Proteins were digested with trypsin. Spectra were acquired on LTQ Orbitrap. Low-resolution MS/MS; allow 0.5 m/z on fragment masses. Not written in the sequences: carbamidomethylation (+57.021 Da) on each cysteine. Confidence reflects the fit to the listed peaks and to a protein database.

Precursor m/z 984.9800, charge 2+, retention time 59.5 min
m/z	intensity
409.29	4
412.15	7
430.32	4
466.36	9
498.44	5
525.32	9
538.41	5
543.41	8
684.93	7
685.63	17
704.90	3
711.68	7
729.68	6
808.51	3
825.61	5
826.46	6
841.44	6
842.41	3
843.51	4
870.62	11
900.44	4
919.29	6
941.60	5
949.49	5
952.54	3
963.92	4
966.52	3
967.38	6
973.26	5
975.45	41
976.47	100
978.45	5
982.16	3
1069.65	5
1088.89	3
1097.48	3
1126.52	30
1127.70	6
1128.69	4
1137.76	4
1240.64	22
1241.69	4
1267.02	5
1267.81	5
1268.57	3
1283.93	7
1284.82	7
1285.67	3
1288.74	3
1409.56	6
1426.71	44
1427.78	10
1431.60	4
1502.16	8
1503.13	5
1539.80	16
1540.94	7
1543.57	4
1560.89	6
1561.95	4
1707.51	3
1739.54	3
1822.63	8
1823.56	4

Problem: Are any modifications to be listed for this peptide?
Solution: Nope.

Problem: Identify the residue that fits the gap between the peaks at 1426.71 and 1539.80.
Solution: With a residue mass of 113.08, leucine or isoleucine (L/I) matches the gap of 113.09.

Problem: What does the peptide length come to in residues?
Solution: Peptide length = 17 residues.

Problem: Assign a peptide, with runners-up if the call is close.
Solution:
1. TQTVIWNGPMGVFEFDK - confident

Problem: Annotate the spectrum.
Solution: 409.29 = y3 | 412.15 = b4-H2O | 430.32 = b4 | 525.32 = b5-H2O | 538.41 = y4 | 543.41 = b5 | 685.63 = y5 | 825.61 = b7-H2O | 826.46 = b7-NH3 | 841.44 = y7 | 842.41 = y7+i | 843.51 = b7 | 870.62 = y15^2 | 900.44 = b8 | 976.47 = p-H2O^2 | 1069.65 = y9 | 1126.52 = y10 | 1127.70 = y10+i | 1240.64 = y11 | 1241.69 = y11+i | 1267.81 = b12-NH3 | 1426.71 = y12 | 1427.78 = y12+i | 1431.60 = b13 | 1539.80 = y13 | 1540.94 = y13+i | 1560.89 = b14 | 1561.95 = b14+i | 1822.63 = b16 | 1823.56 = b16+i